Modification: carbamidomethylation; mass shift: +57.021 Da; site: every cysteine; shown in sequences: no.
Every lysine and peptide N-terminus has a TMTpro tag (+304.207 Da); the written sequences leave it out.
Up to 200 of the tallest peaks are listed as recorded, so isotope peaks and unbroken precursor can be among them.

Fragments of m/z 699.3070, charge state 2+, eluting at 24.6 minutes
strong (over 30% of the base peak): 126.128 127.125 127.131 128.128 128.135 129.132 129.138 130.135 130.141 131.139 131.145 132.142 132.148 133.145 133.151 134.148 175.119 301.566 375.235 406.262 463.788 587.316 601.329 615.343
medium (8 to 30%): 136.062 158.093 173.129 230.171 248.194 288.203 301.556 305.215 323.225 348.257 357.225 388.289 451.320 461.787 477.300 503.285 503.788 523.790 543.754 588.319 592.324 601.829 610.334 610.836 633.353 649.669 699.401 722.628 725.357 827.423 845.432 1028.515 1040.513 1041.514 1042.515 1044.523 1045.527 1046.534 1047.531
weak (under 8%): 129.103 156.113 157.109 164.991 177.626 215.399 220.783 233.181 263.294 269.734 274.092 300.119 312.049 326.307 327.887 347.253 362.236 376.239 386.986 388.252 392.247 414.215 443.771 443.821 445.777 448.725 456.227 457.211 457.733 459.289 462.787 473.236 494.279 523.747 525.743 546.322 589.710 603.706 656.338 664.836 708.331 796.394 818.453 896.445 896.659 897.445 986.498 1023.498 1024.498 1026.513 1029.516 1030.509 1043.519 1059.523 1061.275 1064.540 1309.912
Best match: TAS(+79.97)S(+79.97)PDSLR
ID confidence: 0.95
Modified residues: phosphorylation on S3 and phosphorylation on S4 | Formula: C45[13C]7H91N13[15N]2O25P2 | Calculated mass: 1396.5961 Da | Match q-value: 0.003 | Protein: Plexin-A1 (Plxna1, P70206) | Protein positions: 1627-1635
Peak labels: y3 (375.235) | reporter (128.135) | reporter (129.138) | reporter (127.131) | reporter (128.128) | reporter (131.145) | reporter (130.141) | reporter (126.128) | reporter (133.145) | reporter (133.151) | reporter (130.135) | y5 (587.316) | reporter (129.132) | reporter (132.148) | y1 (175.119) | reporter (127.125) | reporter (134.148) | reporter (131.139) | reporter (132.142) | b1 (406.262) | b2 (477.300) | tag ion (305.215) | y1-NH3 (158.093) | y3-H2O (357.225) | y5 13C (588.319) | y2 (288.203) | y4-NH3 (473.236) | PDS internal (300.119) | y6-H3PO4 (656.338) | y3 13C (376.239) | b3-H3PO4 (546.322) | b2-H2O (459.289) | y1-H2O (157.109)

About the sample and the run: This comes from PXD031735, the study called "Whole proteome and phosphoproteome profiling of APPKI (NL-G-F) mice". Source organism: Mus musculus. Sample details: material: brain. Peptides were generated by digestion with trypsin. These are HCD spectra acquired on Q Exactive HF.